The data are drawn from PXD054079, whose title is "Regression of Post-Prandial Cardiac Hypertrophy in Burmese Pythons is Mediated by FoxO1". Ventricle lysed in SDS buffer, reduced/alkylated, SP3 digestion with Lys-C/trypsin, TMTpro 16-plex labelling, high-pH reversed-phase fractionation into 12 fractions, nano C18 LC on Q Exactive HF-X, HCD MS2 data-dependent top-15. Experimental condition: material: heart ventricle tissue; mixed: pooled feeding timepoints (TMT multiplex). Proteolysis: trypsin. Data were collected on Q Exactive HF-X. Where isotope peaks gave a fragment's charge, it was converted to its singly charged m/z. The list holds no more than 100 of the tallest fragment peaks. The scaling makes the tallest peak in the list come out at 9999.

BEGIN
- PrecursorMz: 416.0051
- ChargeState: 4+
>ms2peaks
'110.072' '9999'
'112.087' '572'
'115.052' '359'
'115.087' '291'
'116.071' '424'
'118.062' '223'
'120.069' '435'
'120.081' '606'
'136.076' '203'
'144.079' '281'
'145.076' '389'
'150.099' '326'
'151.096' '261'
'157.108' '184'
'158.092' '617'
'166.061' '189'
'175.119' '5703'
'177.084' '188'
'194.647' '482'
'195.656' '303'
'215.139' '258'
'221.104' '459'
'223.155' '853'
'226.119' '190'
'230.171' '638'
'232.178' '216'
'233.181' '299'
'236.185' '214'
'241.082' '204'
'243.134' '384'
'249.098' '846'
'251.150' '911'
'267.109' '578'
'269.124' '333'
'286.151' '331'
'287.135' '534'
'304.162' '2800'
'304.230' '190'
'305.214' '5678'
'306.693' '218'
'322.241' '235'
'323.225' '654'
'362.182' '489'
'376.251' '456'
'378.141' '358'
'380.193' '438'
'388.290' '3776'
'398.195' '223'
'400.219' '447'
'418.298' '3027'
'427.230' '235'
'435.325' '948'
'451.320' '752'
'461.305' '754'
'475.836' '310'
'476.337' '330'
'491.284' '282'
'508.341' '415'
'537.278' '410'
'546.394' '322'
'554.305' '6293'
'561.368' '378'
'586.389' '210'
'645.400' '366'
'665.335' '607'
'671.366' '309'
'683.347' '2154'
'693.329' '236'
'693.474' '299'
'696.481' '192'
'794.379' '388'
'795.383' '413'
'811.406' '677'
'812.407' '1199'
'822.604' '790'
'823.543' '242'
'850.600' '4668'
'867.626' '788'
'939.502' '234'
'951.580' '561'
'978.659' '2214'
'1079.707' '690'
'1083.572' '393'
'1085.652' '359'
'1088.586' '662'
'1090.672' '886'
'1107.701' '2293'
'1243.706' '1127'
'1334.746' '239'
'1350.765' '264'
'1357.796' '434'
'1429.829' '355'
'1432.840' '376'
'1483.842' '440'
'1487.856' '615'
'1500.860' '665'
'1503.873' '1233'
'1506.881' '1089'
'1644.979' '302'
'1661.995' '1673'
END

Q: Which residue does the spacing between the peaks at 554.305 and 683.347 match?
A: The peaks are 129.042 apart, matching glutamate (E) with residue mass 129.043.

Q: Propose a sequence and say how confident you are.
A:
* [TMTpro]-LK[TMTpro]QEHIER 0.99

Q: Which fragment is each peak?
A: 110.07 imm. H | 554.31 y4 | 175.12 y1 | 305.21 tag ion | 850.60 b2 | 418.30 b1 | 304.16 y2 | 1107.70 b4 | 978.66 b3 | 683.35 y5 | 1243.71 y7 | 251.15 internal HI | 1090.67 b4-NH3 | 223.16 internal HI-CO | 249.10 internal EH-H2O | 822.60 a2 | 1079.71 a4 | 811.41 y6 | 158.09 y1-NH3 | 665.34 y5-H2O | 267.11 internal EH | 112.09 imm. R-NH3 | 287.14 y2-NH3 | 362.18 internal EHI-H2O | 400.22 y3-NH3 | 380.19 internal EHI | 537.28 y4-NH3 | 794.38 y6-NH3 | 243.13 internal IE | 561.37 internal K[TMTpro]Q | 286.15 y2-H2O | 215.14 internal IE-CO | 157.11 y1-H2O

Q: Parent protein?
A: Rho GTPase-activating protein 35 (ARHGAP35, A0A9F2R5Z4), residues 328 to 335.